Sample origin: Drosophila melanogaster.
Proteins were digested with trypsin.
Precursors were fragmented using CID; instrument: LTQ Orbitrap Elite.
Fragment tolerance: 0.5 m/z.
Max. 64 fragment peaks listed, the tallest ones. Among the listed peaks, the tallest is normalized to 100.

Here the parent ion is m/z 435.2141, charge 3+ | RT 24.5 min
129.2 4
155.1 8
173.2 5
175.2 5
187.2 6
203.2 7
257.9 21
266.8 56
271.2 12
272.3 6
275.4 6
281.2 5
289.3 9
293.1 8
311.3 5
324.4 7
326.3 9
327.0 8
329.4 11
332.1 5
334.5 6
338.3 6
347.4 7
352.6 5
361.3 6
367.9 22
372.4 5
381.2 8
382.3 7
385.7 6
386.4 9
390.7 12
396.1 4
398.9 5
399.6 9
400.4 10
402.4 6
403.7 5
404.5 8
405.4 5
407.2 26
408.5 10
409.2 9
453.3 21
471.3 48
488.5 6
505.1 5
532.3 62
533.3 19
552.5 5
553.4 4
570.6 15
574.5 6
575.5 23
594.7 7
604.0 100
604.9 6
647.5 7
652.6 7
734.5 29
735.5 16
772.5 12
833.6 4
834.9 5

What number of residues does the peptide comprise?
A total of 13 residues.

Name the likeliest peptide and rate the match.
PGSSAAVSDPC[+57.0215]KK
Estimated probability: 0.99
Not ruled out: n/a

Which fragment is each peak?
y(12)(2+) 604.0, y(4)(2+) 266.8, b(6) 471.3, y(6) 734.5, y(11)(2+) 575.5, y(6)(2+) 367.9, y(6) 13C 735.5, b(7) or b(12)-H2O(2+) 570.6, b(9) 772.5, b(4) or b(8)(2+) 329.4, b(5) 400.4, b(2) 155.1, y(5) 647.5, y(9)(2+) 488.5, y(2) 275.4, b(4)-H2O 311.3, y(7) 833.6

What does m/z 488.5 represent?
m/z 488.5 = y(9)(2+); the last 9 residues (AAVSDPCKK), charge 2+.

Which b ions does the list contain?
b2, b5, b6 and b9.